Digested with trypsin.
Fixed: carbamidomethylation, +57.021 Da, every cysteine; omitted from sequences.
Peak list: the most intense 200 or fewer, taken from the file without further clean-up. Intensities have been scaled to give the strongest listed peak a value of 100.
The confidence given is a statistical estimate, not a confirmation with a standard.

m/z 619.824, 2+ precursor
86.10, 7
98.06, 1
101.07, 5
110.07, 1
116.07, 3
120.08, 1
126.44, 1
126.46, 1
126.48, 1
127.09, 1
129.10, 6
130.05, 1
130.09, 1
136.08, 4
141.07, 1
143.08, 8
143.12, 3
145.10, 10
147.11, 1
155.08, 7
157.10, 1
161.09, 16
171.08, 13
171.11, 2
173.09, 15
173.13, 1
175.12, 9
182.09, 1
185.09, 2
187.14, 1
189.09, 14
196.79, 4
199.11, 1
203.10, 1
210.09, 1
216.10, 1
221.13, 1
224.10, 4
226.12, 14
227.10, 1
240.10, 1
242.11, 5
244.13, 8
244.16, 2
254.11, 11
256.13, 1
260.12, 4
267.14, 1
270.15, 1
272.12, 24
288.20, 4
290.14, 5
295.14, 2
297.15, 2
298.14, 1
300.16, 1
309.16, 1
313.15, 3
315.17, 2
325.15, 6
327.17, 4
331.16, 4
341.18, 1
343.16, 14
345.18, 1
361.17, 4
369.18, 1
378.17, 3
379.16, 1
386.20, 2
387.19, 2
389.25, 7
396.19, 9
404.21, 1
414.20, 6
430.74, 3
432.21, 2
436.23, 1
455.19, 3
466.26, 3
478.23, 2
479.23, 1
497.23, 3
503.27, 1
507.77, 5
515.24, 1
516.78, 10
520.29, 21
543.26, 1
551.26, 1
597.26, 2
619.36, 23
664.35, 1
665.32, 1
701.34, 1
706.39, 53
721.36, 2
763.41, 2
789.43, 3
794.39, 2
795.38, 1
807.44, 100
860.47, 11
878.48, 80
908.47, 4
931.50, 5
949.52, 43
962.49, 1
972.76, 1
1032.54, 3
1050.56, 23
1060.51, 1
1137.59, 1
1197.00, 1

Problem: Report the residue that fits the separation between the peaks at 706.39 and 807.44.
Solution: The gap comes to 101.05. The residue that fits is threonine (T), residue mass 101.05.

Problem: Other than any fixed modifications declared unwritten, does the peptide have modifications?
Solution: No, nothing to report.

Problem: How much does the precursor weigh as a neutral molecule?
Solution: 1237.633 Da. Working: subtract the proton mass 1.00728 from the m/z, then multiply by 2.

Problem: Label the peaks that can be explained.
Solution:
175.12  y1 +R
288.20  y2 +L
389.25  y3 +T
520.29  y4 +M
706.39  y6 +SV
807.44  y7 +T
878.48  y8 +A
949.52  y9 +A
1050.56  y10 +T
1137.59  y11 +S
189.09  b2 +TS
290.14  b3 +T
361.17  b4 +A
432.21  b5 +A
503.27  y4-NH3
789.43  y7-H2O
860.47  y8-H2O
430.74  y8-H2O^2
931.50  y9-H2O
466.26  y9-H2O^2
516.78  y10-H2O^2
171.08  b2-H2O
272.12  b3-H2O
343.16  b4-H2O
414.20  b5-H2O
515.24  b6-H2O
161.09  a2
143.08  internal-AA
145.10  internal-TA-CO
155.08  internal-TA-H2O
173.09  internal-TA
226.12  internal-TAA-H2O
242.11  internal-STA-H2O
244.13  internal-TAA
260.12  internal-STA
331.16  internal-STAA
345.18  internal-TAAT
86.10  imm L/I

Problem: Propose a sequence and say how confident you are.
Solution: TSTAATSVMTLR
Reliability: confident
Also possible: none

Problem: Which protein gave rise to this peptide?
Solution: Ribosome biogenesis protein YTM1 (YTM1, A0A8S9A3C4), residues 369 to 380.

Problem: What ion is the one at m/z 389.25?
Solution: For m/z 389.25, the assignment is y3: the last 3 residues (TLR), charge 1+.

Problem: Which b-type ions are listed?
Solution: b2, b3, b4 and b5.